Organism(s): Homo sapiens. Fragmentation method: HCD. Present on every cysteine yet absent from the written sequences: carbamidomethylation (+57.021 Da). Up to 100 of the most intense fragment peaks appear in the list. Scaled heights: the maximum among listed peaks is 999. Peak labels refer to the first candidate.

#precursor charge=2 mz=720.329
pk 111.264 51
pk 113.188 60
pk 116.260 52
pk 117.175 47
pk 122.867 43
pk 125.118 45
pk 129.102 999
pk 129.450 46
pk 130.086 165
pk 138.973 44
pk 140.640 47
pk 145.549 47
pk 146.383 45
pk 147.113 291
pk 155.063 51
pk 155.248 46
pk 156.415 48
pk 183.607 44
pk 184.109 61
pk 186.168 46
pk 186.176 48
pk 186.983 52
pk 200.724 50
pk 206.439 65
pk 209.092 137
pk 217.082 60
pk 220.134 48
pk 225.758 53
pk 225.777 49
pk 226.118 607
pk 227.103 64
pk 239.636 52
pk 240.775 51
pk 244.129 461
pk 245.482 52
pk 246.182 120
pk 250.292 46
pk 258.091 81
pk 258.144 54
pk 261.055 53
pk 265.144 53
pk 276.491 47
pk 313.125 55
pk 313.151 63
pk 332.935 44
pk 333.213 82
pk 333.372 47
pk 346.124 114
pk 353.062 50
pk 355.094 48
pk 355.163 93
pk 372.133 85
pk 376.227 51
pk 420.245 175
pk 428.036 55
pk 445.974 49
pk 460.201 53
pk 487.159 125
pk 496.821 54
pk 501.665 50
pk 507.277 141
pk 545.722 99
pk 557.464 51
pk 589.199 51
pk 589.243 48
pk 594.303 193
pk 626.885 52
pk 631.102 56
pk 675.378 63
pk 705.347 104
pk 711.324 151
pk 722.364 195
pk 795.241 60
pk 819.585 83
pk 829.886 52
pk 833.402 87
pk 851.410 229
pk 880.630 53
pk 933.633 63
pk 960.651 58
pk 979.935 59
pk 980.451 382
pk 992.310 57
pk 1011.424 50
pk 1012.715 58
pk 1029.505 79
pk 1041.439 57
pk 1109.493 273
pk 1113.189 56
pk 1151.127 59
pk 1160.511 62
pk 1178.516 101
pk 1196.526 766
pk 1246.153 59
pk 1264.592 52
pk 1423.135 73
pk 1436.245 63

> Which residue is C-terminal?
Lysine, symbol K.

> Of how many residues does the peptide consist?
It contains 13 residues.

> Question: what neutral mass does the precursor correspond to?
Computed: 1438.643 Da. Method: (m/z − 1.00728) × 2.

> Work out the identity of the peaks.
129.102	y1-H2O
130.086	y1-NH3
147.113	y1
217.082	SE internal
226.118	b2-H2O
227.103	b2-NH3
244.129	b2
246.182	y2
313.151	b3-H2O
333.213	y3
346.124	SEE internal
420.245	y4
460.201	b4
507.277	y5
589.243	b5
594.303	y6
705.347	y7-NH3
711.324	precursor-H2O++
722.364	y7
833.402	y8-H2O
851.410	y8
980.451	y9
1109.493	y10
1178.516	y11-H2O
1196.526	y11

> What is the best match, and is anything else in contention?
DKSEEEQSSSSVK, probability 0.99

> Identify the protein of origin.
Heterogeneous nuclear ribonucleoproteins C1/C2 (HNRNPC, P07910), residues 231 to 243.

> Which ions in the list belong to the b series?
b2, b4 and b5.